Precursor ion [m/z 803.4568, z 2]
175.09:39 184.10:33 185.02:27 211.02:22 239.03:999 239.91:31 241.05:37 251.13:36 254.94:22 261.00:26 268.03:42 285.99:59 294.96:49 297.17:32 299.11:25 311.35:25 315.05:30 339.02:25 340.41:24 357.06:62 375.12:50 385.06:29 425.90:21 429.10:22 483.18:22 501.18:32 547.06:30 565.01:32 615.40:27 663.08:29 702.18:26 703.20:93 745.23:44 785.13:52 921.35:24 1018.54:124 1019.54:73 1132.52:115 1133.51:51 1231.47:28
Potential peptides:
#1 TTTAVNPFSVLATKR | 90%
Elemental formula: C71H120N20O22; Theoretical neutral mass: 1604.8886 Da; Explained intensity: 21%; Bond coverage: 3 of 14; From protein: Putative major head protein (ORF122, F1D1E5); Location: 174-188; Precursor neutral mass: 1604.899 Da; Termini: one end was not made by the enzyme; Order not shown by the fragments: T1-A4, P7-R15
Fragment ions:
- y9, 1018.54
- y10, 1132.52
- y9 isotope, 1019.54
- b4-H2O, 357.06
- b3-H2O, 285.99
- y10 isotope, 1133.51
- b4, 375.12

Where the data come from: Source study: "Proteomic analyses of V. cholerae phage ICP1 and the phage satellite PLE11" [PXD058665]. The study's record names Vibrio cholerae O1 biovar El Tor str. N16961 and Vibrio phage ICP1_2006_E. Sample details: strain: ICP1_2006_Dha_E deltaCRISPR deltacas2-3; material: purified ICP1 virions; genotype: PLE-negative host; treatment: infection with ICP1_2006_Dha_E deltaCRISPR deltacas2-3 at MOI 2.5. Enzyme: trypsin. The instrument in this experiment was Orbitrap Fusion Lumos; ions were fragmented by HCD. The fragment scans are low resolution (about ±0.5 m/z).